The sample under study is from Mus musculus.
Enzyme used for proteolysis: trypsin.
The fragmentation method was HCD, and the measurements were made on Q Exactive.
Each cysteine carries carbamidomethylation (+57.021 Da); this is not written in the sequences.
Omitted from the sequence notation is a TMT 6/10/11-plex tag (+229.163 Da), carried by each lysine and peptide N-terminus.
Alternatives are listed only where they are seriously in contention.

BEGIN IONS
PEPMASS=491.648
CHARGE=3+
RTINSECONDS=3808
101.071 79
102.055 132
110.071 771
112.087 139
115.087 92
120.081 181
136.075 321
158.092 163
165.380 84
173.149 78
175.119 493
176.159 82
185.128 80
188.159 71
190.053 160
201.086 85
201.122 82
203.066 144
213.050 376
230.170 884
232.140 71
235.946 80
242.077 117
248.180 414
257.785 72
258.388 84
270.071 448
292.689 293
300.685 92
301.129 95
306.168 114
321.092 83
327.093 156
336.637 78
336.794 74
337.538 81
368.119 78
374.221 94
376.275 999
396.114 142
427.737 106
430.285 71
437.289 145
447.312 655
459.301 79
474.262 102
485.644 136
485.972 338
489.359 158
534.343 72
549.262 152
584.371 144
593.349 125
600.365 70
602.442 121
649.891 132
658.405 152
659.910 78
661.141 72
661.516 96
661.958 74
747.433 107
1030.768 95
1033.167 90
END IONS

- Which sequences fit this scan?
  RVDRDILK
Match probability: 0.90

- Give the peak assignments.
  112.09 -> Imm-R-NH3; 230.17 -> intact tag; 300.69 -> b3++; 376.28 -> y1+; 427.74 -> b5-NH3++; 437.29 -> y5++; 485.64 -> precursor-H2O+++; 485.97 -> precursor-NH3+++; 489.36 -> y2+; 600.37 -> b3+; 602.44 -> y3+

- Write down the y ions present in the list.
  y1, y2, y3 and y5.